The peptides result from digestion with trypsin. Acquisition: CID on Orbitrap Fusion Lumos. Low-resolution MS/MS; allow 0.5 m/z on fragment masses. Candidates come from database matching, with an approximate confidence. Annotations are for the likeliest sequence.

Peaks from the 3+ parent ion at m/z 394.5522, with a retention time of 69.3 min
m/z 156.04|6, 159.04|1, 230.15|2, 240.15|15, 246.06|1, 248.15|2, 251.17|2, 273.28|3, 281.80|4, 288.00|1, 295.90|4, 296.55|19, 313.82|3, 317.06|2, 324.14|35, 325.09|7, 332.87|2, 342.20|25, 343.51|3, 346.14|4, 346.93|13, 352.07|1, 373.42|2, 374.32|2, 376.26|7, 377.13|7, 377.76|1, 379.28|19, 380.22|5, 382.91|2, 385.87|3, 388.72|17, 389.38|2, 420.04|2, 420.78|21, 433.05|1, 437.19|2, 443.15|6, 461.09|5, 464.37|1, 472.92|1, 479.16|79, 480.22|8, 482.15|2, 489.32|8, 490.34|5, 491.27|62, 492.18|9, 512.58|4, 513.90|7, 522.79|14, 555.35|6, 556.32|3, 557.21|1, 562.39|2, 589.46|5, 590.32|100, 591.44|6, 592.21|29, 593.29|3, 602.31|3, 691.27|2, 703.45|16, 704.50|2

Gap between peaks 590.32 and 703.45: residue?
The difference is 113.13, which corresponds to leucine or isoleucine (L/I), residue mass 113.08.

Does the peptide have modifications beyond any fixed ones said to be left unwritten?
Yes, as follows: a TMT 6/10/11-plex tag on the N-terminus.

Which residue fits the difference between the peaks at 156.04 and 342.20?
The residue matching the gap of 186.16 is tryptophan (W), residue mass 186.08.

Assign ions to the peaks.
y1+ +H (156.04) | y2+ +W (342.20) | y3+ +H (479.16) | y3++ (240.15) | y4+ +L (592.21) | y4++ (296.55) | y5++ +V (346.14) | b1+ +[TMT6plex]-F (377.13) | b2+ +N (491.27) | b3+ +V (590.32) | b4+ +L (703.45) | b5++ +H (420.78) | b6++ +W (513.90) | y2-H2O+ (324.14) | a3+ (562.39) | precursor-H2O+++ (388.72) | y3+ M+1 (480.22) | b2+ M+1 (492.18) | b3+ M+1 (591.44) | y4+ M+1 (593.29) | b4+ M+1 (704.50)

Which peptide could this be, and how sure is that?
[TMT6plex]-FNVLHWH (prob. 99%)

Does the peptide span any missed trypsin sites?
Missed cleavages: none.

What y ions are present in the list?
y1, y2, y3, y4 and y5.